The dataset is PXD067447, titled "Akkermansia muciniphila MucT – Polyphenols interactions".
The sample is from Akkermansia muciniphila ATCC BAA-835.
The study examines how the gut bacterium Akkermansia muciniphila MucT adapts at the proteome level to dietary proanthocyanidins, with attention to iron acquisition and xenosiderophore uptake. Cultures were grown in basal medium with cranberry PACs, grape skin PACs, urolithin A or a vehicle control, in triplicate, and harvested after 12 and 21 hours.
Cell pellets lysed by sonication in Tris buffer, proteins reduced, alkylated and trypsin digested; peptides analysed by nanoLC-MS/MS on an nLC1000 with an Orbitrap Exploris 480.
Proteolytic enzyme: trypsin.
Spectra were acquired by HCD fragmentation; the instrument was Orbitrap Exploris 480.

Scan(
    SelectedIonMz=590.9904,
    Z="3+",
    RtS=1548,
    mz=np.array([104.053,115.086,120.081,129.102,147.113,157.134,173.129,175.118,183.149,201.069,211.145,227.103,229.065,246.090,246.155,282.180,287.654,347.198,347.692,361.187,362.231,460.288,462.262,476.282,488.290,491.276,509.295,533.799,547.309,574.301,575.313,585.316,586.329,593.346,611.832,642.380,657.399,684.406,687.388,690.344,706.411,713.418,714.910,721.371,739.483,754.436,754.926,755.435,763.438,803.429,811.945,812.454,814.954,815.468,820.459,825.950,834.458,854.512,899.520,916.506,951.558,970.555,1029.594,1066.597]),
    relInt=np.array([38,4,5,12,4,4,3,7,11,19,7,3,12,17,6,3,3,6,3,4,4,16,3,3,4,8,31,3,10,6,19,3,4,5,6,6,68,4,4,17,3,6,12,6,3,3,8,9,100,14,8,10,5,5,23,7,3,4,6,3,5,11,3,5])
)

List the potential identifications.
  MNPDKRIIIDDLTAR, probability 0.99

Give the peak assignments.
| m/z | ion |
|---|---|
| 104.053 | M immonium |
| 175.118 | y1 |
| 229.065 | b2-17 |
| 246.090 | b2 |
| 246.155 | y2 |
| 347.198 | y3 |
| 460.288 | y4 |
| 509.295 | y13^3 |
| 547.309 | y14^3 |
| 575.313 | y5 |
| 585.316 | prec-17^3 |
| 593.346 | y10^2 |
| 657.399 | y11^2 |
| 690.344 | y6 |
| 714.910 | y12^2 |
| 754.436 | y13-18^2 |
| 754.926 | y13-17^2 |
| 763.438 | y13^2 |
| 803.429 | y7 |
| 811.945 | y14-17^2 |
| 812.454 | y14-17^2+i |
| 820.459 | y14^2 |
| 916.506 | y8 |
| 1029.594 | y9 |